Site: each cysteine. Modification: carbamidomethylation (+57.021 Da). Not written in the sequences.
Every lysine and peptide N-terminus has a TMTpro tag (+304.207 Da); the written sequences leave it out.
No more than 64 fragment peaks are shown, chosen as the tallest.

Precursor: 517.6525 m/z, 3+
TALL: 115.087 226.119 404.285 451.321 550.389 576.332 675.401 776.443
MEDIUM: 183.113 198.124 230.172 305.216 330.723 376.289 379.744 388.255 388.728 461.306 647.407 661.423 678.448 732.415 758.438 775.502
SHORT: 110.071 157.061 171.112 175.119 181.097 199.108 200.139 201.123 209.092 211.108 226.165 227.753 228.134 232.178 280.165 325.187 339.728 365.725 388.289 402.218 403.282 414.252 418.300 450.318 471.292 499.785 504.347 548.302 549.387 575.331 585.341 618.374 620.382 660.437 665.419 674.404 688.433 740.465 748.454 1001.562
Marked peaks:
mz,ion
171.112,int(TP-CO)
181.097,int(TP-H2O)
183.113,int(VT-H2O)
198.124,int(PQ-CO)
199.108,int(TP)
200.139,int(QV-CO)
201.123,int(VT)
226.119,int(PQ)
226.165,y1²⁺
228.134,int(QV)
305.216,cleaved tag
325.187,int(PQV)
339.728,y3²⁺
376.289,a1
379.744,y4-NH3²⁺
388.255,y4²⁺
404.285,b1
451.321,y1
461.306,b2
550.389,y2
576.332,b3
647.407,a4
660.437,y3-H2O
661.423,y3-NH3
675.401,b4
678.448,y3
748.454,a5
758.438,b5-H2O
775.502,y4
776.443,b5
1001.562,b7
Peptide matches: {"VGDVTPQVK": "99%"}
Error: +2.0 ppm; Bonds covered: 8 of 8; Source protein: Treacle protein (TCOF1, Q13428); Residues: 245-253; Precursor neutral mass: 1549.936 Da

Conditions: The sample was obtained from Homo sapiens. Recorded for this sample: material: cells. Proteins were digested with trypsin. How were the ions fragmented? By HCD.